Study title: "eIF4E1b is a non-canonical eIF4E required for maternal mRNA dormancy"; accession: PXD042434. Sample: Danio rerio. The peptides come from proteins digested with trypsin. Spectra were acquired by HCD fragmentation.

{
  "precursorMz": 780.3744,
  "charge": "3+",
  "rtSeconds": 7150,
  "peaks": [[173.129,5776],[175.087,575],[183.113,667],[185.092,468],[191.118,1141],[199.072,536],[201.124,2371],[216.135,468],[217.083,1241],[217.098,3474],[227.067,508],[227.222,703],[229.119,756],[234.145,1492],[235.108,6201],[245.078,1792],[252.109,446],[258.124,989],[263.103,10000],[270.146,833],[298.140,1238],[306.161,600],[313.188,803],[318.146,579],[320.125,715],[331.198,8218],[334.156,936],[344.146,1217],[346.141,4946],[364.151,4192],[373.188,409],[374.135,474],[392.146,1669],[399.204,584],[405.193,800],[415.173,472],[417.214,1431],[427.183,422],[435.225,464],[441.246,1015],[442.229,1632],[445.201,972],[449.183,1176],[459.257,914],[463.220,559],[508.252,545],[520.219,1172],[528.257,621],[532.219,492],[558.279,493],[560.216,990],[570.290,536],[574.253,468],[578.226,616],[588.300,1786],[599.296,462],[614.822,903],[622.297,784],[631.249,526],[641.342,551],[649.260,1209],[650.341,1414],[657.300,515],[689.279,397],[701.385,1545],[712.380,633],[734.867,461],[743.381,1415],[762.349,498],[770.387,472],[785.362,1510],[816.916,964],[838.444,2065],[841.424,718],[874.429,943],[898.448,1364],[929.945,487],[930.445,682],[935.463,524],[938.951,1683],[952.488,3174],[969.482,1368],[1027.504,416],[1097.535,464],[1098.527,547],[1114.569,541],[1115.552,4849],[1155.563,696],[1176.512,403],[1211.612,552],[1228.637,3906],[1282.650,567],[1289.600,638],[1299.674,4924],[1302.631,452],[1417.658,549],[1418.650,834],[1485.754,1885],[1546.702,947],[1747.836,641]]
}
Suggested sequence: FDTVEDFWALYNHIQ(deam)QPSK - secure
PTMs: deamidation on Q15
Elemental formula: C109H151N25O33
Share of listed intensity explained: 77%
Bond coverage: 16 of 18
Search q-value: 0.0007
Source protein: Eukaryotic translation initiation factor 4E family member 1c isoform X1 (eif4e1c, A0AC58H109)
Location: 79-97
Observed mass: 2338.101 Da
Residues whose order the peaks leave open: F1-D2, S18-K19
Matched peaks: 263.103 b2; 331.198 y3; 235.108 a2; 173.129 int. TV-28; 346.141 b3-18; 1299.674 y11; 1115.552 y9; 364.151 b3; 1228.637 y10; 952.488 y8; 201.124 int. TV; 838.444 y7; 1485.754 y12; 245.078 int. ED; 588.300 y5; 938.951 y15^2+; 392.146 int. EDF; 442.229 y4-17; 701.385 y6; 234.145 y2; 743.381 y12^2+; 650.341 y11^2+; 217.083 int. DT; 344.146 int. VED; 449.183 int. DFW; 520.219 int. DFWA; 441.246 y4-18; 258.124 int. WA; 816.916 y13^2+; 874.429 y14^2+; 334.156 int. FW; 459.257 y4; 614.822 y10^2+; 313.188 y3-18; 405.193 int. FWA; 229.119 int. VE; 930.445 y15-17^2+; 183.113 int. TV-18; 1747.836 y14; 528.257 int. LYNH; 578.226 int. EDFW; 306.161 int. FW-28; 1282.650 y11-17; 463.220 b4; 1211.612 y10-17; 1098.527 y9-17; 508.252 int. HIQ(deam)Q; 199.072 int. DT-18; 570.290 y5-18; 935.463 y8-17; 227.067 int. ED-18; 558.279 y9^2+; 929.945 y15-18^2+; 374.135 int. EDF-18; 415.173 int. YNH; 185.092 int. PS; 216.135 y2-18; 574.253 b5-18; 435.225 a4; 1097.535 y9-18; 734.867 y12-17^2+; 252.109 int. NH; 689.279 b6-18